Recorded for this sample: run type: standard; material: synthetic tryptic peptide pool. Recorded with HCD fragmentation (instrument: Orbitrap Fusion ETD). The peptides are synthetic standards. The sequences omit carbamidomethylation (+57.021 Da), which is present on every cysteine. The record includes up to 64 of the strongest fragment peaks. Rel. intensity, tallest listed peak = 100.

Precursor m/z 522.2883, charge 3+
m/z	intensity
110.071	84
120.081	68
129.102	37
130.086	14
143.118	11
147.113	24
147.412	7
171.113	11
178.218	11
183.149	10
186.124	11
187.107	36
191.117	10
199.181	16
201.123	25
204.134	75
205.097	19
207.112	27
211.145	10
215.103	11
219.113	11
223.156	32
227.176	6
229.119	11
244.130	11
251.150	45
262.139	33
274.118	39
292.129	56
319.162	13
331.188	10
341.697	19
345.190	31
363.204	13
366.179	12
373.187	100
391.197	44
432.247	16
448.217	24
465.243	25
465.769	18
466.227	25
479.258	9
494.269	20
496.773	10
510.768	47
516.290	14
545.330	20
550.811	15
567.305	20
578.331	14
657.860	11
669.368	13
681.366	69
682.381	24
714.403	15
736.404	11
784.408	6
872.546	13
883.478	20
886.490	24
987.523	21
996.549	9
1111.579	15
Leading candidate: HLDVLTGFHLLDGK
Confidence in the match: 99%
Modified residues: none; Chemical formula: C72H113N19O20; Bond coverage: 13 of 13; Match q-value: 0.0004; Neutral mass: 1563.843 Da
Annotation: 110.071 (H immonium) | 120.081 (F immonium) | 129.102 (y1-H2O+) | 130.086 (y1-NH3+) | 147.113 (y1+) | 186.124 (y2-H2O+) | 187.107 (y2-NH3+) | 199.181 (int LL-CO) | 201.123 (int LD-CO) | 204.134 (y2+) | 205.097 (int GF) | 215.103 (int DV) | 223.156 (a2+) | 227.176 (int LL) | 229.119 (int LD) | 251.150 (b2+) | 319.162 (y3+) | 331.188 (b6-H2O++) | 341.697 (y6++) | 366.179 (b3+) | 432.247 (y4+) | 465.243 (b4+) | 479.258 (int HLLD) | 494.269 (y9++) | 510.768 (b9++) | 516.290 (prec-H2O+++) | 545.330 (y5+) | 550.811 (y10++) | 567.305 (b10++) | 578.331 (b5+) | 657.860 (y12++) | 681.366 (b12++) | 682.381 (y6+) | 714.403 (y13++) | 736.404 (b7+) | 883.478 (b8+) | 886.490 (y8+) | 987.523 (y9+)